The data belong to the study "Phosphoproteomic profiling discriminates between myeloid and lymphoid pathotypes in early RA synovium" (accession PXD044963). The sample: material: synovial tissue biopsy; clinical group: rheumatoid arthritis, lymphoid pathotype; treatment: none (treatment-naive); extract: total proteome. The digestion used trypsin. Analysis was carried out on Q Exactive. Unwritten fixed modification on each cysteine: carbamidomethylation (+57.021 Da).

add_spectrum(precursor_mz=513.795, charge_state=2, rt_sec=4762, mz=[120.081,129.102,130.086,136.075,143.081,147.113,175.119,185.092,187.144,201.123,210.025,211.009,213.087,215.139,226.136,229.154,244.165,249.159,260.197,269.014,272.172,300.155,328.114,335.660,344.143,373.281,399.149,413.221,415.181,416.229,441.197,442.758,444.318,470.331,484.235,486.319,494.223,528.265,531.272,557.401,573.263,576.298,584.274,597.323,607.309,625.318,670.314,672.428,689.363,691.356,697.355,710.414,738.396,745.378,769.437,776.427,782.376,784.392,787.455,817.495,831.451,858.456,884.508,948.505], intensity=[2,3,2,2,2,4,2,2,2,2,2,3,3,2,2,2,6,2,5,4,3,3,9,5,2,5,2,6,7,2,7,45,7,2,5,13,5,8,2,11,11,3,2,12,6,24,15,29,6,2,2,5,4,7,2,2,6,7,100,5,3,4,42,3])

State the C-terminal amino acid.
Residue: lysine (K).

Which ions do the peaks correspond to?
* 129.102 = y(1)-H2O
* 130.086 = y(1)-NH3
* 143.081 = b(2)
* 147.113 = y(1)
* 185.092 = int PD-CO
* 213.087 = int PD
* 260.197 = y(2)
* 300.155 = int DLA
* 328.114 = int PDD
* 344.143 = int DDL
* 373.281 = y(3)
* 399.149 = int APDD
* 415.181 = int DDLA
* 441.197 = int PDDL
* 442.758 = y(8)++
* 444.318 = y(4)
* 557.401 = y(5)
* 625.318 = int PDDLAL
* 672.428 = y(6)
* 787.455 = y(7)
* 884.508 = y(8)

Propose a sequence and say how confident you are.
AAPDDLALLK [99%]

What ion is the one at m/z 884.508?
Peak at m/z 884.508, assigned y(8): the last 8 residues (PDDLALLK), charge 1+.

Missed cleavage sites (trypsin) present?
None.